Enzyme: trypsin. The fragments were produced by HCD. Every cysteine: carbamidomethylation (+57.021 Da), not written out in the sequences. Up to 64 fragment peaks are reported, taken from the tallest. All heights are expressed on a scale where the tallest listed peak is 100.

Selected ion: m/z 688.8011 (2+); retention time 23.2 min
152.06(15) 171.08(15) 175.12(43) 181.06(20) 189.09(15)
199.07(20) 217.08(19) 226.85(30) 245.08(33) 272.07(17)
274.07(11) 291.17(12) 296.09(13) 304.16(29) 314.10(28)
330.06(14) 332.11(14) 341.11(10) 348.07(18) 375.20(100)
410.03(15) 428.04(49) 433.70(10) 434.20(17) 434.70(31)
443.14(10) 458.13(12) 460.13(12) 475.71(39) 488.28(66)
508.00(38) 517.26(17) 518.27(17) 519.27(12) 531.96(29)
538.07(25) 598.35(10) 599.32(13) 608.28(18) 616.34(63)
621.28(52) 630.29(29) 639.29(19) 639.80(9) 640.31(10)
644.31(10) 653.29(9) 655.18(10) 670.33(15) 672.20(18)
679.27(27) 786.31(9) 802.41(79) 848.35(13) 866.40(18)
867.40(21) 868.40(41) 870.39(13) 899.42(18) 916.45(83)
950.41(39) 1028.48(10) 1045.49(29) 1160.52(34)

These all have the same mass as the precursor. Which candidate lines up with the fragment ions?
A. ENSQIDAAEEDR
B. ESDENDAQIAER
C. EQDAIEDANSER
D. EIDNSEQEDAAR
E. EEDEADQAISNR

Choice B, ESDENDAQIAER.

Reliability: 0.99
Peaks accounted for: 175.12 (y1), 304.16 (y2), 375.20 (y3), 488.28 (y4), 616.34 (y5), 802.41 (y7), 916.45 (y8), 1045.49 (y9), 1160.52 (y10), 217.08 (b2), 332.11 (b3), 899.42 (y8-NH3), 199.07 (b2-H2O), 314.10 (b3-H2O), 443.14 (b4-H2O), 189.09 (a2), 245.08 (int. DE)